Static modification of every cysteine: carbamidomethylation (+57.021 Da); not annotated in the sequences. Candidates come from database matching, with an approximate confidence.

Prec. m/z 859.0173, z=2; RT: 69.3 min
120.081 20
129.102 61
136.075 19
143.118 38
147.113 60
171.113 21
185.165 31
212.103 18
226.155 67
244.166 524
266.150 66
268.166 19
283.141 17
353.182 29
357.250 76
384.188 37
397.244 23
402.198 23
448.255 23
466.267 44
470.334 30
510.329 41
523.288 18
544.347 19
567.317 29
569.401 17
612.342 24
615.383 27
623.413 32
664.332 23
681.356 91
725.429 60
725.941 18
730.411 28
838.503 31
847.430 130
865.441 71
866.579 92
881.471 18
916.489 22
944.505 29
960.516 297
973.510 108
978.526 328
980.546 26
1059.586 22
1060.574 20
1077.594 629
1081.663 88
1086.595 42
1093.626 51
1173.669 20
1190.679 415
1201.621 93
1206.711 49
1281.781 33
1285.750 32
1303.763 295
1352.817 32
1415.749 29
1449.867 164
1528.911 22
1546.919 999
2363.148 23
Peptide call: GLPPASITNPSLVIIPK (prob. 0.99)
Mods: none; Molecular formula: C80H137N19O22; Intensity explained: 45%; Bond coverage: 12 of 16; Observed mass: 1716.020 Da
Fragment matches: y1 (147.113); y2 (244.166); y3 (357.250); y4 (470.334); y5 (569.401); y8 (866.579); y10 (1081.663); y12 (1281.781); y13 (1352.817); y14 (1449.867); y15 (1546.919); b2 (171.113); b3 (268.166); b6 (523.288); y1-H2O (129.102); y2-H2O (226.155); y15-H2O (1528.911); a2 (143.118); internal-PPA (266.150); internal-PPAS (353.182); internal-PSLV (397.244); internal-PPASI (466.267); internal-PSLVI (510.329); internal-PPASIT (567.317); internal-PSLVII (623.413)

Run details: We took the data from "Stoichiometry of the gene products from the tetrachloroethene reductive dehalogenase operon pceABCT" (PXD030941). The proteins underwent trypsin digestion. Instrument used: Orbitrap Exploris 480.